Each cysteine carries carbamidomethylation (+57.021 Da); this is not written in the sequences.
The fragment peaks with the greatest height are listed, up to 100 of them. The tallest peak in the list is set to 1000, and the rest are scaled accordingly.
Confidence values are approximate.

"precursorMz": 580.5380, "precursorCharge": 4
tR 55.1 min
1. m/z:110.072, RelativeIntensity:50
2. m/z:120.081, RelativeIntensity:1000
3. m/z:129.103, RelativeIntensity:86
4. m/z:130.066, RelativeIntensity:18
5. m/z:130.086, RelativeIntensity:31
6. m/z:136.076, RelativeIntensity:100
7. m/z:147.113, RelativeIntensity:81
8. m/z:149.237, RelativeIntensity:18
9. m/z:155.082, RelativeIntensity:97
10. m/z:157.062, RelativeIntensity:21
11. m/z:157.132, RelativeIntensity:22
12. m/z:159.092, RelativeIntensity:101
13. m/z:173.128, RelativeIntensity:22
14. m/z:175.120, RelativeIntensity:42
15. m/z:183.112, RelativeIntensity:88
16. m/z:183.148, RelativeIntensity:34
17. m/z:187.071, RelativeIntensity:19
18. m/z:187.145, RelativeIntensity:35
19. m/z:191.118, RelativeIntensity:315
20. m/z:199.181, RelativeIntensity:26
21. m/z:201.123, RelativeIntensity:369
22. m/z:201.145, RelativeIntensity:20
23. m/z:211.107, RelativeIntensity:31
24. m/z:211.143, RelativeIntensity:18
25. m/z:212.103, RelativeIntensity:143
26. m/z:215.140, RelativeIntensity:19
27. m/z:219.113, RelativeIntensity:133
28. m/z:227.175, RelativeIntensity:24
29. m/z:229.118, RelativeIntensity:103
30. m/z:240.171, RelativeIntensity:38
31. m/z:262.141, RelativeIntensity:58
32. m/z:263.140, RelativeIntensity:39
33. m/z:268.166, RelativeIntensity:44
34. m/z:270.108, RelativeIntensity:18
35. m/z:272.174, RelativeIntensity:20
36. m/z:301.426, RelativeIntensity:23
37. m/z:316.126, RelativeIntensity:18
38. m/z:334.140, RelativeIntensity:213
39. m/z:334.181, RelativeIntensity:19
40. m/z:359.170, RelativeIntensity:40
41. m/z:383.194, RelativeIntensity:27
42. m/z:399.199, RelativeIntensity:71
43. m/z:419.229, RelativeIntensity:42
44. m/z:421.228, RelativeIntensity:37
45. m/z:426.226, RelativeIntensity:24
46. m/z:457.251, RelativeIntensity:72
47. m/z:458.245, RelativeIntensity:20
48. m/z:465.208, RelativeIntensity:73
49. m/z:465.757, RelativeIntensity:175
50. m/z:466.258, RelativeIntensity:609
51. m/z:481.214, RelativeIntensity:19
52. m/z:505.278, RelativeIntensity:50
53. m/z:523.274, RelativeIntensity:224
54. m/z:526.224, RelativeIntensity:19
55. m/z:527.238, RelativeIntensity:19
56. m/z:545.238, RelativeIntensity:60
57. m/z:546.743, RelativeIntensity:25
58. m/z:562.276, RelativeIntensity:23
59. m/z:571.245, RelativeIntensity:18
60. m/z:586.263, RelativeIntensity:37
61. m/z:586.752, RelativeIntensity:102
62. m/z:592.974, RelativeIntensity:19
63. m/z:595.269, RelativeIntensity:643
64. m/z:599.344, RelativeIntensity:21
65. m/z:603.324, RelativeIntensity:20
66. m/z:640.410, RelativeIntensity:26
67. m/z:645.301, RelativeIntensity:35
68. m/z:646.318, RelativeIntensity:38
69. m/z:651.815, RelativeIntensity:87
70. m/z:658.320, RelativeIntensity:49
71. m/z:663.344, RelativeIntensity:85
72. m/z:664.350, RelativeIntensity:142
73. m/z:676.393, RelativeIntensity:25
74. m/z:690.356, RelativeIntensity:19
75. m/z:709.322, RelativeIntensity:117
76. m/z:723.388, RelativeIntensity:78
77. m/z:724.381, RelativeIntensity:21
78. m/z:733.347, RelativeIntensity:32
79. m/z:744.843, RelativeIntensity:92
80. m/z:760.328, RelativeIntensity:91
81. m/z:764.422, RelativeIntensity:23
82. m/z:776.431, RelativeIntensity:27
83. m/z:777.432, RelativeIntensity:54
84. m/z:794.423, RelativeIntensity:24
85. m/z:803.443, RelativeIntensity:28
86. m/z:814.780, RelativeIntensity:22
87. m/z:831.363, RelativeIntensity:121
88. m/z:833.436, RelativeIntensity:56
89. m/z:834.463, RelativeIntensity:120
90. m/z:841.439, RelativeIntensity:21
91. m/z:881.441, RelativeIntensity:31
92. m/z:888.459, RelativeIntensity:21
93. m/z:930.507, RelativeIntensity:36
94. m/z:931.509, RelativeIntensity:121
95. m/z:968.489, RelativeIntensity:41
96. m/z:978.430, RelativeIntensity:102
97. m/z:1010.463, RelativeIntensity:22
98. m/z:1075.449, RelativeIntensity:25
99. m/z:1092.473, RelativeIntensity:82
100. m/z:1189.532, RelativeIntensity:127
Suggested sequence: EVEWICGHQVLSSASLPNHR, 90%
Modifications: only the fixed ones | Molecular formula: C100H155N31O31S | Calculated mass: 2318.1226 Da | Bonds covered: 8 of 19 | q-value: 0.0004 | Protein: Sialidase 3 (Membrane sialidase), tandem duplicate 3 isoform X1 (neu3.3, A0AC58I963) | Taxon: Danio rerio | Observed mass: 2318.123 Da | Order not fixed by the main ion series: E1-V2, E3-W4, I5-L11, S15-L16, N18-H19
Matched peaks:
m/z 201.123: a2+
m/z 523.274: y4+
m/z 229.118: b2+
m/z 159.092: immonium W
m/z 723.388: y6+
m/z 262.141: y4++
m/z 110.072: immonium H
m/z 175.120: y1+
m/z 968.489: y9+
m/z 211.107: b2-H2O+
m/z 776.431: y7-H2O+
m/z 426.226: y3+
m/z 794.423: y7+
m/z 888.459: y16++
m/z 526.224: b4-H2O+

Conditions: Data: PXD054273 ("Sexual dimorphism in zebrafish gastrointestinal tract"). The biological source of the sample is Danio rerio. Sample conditions: material: gastrointestinal tract. Proteins were digested with trypsin. Instrument: Q Exactive HF; fragmentation: HCD.